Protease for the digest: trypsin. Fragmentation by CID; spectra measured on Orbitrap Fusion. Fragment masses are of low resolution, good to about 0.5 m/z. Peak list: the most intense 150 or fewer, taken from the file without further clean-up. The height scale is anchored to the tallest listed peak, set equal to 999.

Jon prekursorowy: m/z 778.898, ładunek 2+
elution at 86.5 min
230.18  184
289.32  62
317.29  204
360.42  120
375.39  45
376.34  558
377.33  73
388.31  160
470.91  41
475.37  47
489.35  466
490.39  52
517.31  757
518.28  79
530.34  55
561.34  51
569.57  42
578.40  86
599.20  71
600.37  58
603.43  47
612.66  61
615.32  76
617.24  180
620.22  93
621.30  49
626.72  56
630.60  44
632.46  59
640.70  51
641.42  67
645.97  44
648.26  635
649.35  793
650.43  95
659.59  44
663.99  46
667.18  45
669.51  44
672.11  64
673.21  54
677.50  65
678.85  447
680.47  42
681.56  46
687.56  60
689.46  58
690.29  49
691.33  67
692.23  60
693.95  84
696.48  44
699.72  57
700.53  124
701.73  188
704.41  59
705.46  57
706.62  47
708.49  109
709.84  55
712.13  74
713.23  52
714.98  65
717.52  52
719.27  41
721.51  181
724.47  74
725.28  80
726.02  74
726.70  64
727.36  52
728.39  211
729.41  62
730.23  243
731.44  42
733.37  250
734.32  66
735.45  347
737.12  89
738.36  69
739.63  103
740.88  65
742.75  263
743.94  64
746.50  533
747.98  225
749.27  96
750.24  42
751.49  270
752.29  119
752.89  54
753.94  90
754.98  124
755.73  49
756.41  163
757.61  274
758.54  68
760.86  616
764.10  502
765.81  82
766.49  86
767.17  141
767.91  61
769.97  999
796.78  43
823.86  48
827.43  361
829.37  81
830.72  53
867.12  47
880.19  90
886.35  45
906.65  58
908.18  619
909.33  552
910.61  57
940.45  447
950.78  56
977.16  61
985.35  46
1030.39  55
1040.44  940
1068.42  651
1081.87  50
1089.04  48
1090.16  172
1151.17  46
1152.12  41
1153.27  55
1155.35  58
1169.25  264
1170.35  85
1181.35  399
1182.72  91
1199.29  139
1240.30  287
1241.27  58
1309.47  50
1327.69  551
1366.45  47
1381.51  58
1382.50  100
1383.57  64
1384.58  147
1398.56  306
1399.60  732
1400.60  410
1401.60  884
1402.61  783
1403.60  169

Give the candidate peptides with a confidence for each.
(+229.16)-SAEMMEC(+57.02)LK(+229.16)
Match confidence: 99%
Other candidates: none close

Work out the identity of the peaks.
y1 +K(+229.16) at 376.34, y2 +L at 489.35, y3 +C(+57.02) at 649.35, y6 +MME at 1040.44, y7 +E at 1169.25, y8 +A at 1240.30, b1 +(+229.16)-S at 317.29, b2 +A at 388.31, b3 +E at 517.31, b4 +M at 648.26, b6 +ME at 908.18, b7 +C(+57.02) at 1068.42, b8 +L at 1181.35, parent-H2O²⁺ at 769.97, y1+i at 377.33, y2+i at 490.39, b3+i at 518.28, y3+i at 650.43, y7+i at 1170.35, y8+i at 1241.27

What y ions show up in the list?
y1, y2, y3, y6, y7 and y8.

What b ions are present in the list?
b1, b2, b3, b4, b6, b7 and b8.

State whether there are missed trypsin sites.
No missed sites.